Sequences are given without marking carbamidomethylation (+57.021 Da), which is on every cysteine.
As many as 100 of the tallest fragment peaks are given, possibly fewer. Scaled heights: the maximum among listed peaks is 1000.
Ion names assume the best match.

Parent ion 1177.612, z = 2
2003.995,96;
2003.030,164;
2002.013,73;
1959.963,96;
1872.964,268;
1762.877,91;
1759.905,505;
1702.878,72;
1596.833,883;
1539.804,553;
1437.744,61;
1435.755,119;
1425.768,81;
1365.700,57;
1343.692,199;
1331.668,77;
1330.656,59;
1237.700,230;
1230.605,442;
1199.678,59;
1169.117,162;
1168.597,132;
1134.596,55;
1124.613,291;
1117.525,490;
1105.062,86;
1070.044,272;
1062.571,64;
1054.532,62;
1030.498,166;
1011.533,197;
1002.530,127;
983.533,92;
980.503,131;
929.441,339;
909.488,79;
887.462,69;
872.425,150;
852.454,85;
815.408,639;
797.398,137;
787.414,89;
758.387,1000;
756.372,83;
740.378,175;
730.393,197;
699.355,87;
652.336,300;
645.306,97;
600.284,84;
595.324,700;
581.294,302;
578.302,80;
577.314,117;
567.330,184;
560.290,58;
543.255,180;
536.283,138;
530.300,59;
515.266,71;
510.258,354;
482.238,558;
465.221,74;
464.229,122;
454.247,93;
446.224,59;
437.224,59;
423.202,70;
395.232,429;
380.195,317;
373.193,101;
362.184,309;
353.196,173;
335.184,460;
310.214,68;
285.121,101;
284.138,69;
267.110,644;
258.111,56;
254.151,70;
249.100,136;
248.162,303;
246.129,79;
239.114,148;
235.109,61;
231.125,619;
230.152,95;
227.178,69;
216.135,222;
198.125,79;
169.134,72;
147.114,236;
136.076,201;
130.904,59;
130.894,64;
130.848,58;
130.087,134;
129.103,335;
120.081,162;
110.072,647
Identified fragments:
  758.387 b6
  1596.833 y16
  595.324 b5
  110.072 immonium H
  267.110 int HE
  815.408 b7
  482.238 b4
  1539.804 b15
  1759.905 y17
  1117.525 y11
  335.184 b3-H2O
  1230.605 y12
  395.232 y3
  510.258 y4
  929.441 y9
  129.103 y1-H2O
  380.195 int HEL
  362.184 int HEL-H2O
  248.162 y2
  581.294 y5
  652.336 y6
  1124.613 b10
  1070.044 y20^2
  1872.964 y18
  147.114 y1
  1237.700 b11
  216.135 b2
  136.076 immonium Y
  1343.692 y13
  730.393 a6
  1011.533 b9
  567.330 a5
  543.255 int HELY
  740.378 b6-H2O
  353.196 b3
  1030.498 y10
  2003.030 y19+i
  120.081 immonium F
  872.425 y8
  239.114 int HE-CO
  797.398 b7-H2O
  249.100 int HE-H2O
  130.087 y1-NH3
  1168.597 p-H2O^2
  980.503 b19^2
  464.229 b4-H2O
  577.314 b5-H2O
  1959.963 b19
  230.152 y2-H2O
  983.533 a9
  787.414 a7
  1425.768 b13
  578.302 b5-NH3
  198.125 b2-H2O
  2002.013 y19
  1702.878 b16
  254.151 int GPV
  227.178 int IL
  887.462 b17^2
  310.214 int PVI
  235.109 int YA
  258.111 int AAD
Ranking:
1) SKHELYGPVILSTGGYAADFTK [very strong, 99%]
Mods: none | Formula: C108H164N26O33 | Calculated monoisotopic mass: 2353.1954 Da | Intensity explained: 82% | Bond coverage: 19 of 21 | From protein: Fumarate reductase (OSM2, Q5AKX2) | Residues the ladder does not order: S1-K2, P8-V9

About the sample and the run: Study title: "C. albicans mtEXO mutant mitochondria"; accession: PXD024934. The sample was prepared from Candida albicans. Experimental condition: material: isolated mitochondria; extract: FASP trypsin digest. Digestion was done with trypsin. The fragmentation method was HCD, and the measurements were made on LTQ Orbitrap Elite.